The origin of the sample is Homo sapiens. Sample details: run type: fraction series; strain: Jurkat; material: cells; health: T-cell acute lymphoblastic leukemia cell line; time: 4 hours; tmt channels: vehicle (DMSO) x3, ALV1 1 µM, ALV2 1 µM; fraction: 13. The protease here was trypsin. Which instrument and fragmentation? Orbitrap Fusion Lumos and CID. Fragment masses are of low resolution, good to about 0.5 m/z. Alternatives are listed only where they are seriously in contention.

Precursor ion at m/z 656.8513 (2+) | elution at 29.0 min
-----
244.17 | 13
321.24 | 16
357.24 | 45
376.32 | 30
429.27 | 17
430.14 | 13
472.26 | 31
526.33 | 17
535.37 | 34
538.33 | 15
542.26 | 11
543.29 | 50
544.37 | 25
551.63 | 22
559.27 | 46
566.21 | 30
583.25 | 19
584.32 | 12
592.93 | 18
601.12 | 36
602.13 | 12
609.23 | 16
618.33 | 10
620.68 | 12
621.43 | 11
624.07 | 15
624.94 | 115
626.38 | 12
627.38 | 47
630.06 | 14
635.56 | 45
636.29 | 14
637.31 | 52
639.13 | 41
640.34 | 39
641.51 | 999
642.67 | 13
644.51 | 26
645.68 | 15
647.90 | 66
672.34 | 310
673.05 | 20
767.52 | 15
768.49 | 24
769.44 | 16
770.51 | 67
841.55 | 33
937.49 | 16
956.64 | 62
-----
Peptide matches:
1. NEIDAEPPAK[TMT6plex] | near certain, 99%
Modified residues: a TMT 6/10/11-plex tag on K10; Chemical formula: C54[13C]4H94N13[15N]O20; Matched intensity: 67%; Cleavages seen: 7 of 9; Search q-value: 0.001; Source protein: Ribosome biogenesis protein BRX1 homolog (BRIX1, Q8TDN6); Protein positions: 22-31; Taxon: Homo sapiens; Residues whose order the peaks leave open: N1-E2, P8-A9
Annotation: y1 at 376.32, y3 at 544.37, y4 at 641.51, y5 at 770.51, y6 at 841.55, y7 at 956.64, y8 2+ at 535.37, b3 at 357.24, b4 at 472.26, b5 at 543.29, b6 at 672.34, p-H2O 2+ at 647.90, y4 isotope at 642.67